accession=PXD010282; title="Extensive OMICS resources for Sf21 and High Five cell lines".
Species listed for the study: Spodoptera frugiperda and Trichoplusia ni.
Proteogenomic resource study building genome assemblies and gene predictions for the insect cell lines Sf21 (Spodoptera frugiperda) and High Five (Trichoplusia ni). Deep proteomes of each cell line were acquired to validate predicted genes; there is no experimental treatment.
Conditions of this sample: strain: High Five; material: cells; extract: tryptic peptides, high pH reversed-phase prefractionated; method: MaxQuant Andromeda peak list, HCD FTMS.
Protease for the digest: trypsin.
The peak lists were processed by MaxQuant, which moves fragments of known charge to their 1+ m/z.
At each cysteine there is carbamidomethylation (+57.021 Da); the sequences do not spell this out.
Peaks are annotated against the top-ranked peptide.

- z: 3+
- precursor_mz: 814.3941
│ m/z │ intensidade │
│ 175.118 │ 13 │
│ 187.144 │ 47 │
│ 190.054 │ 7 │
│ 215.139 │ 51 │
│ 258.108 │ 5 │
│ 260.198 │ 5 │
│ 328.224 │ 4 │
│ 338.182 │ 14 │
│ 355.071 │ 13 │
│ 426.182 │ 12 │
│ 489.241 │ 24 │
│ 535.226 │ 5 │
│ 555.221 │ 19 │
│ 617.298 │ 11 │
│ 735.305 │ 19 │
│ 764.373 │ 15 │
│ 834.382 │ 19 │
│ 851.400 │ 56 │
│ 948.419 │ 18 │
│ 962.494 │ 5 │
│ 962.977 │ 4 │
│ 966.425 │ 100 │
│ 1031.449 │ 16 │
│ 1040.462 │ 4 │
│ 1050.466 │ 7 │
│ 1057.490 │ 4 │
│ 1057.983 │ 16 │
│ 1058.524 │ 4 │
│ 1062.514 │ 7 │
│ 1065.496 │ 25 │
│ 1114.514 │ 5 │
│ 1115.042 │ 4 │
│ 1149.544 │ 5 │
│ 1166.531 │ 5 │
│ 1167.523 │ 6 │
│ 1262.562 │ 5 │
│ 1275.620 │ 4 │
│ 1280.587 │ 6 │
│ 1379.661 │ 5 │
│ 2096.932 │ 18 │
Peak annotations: 175.118: y1 | 489.241: y4 | 617.298: y5 | 764.373: y6 | 851.400: y7 | 966.425: y8 | 1065.496: y9 | 1166.531: y10 | 1280.587: y11 | 1379.661: y12 | 1057.490: y19 2+ | 215.139: b2 | 328.224: b3 | 1062.514: b10 | 1275.620: b12 | 834.382: y7-NH3 | 948.419: y8-H2O | 1262.562: y11-H2O | 2096.932: y19-NH3 | 187.144: a2 | 258.108: QE internal | 535.226: PGDHQ internal
Peptide candidates: {"TLLPGDHQAEVNTVDSFQGQER": "99%"}
Modifications: none
Elemental formula: C103H161N31O38
Mass error: -0.6 ppm
Explained intensity: 73%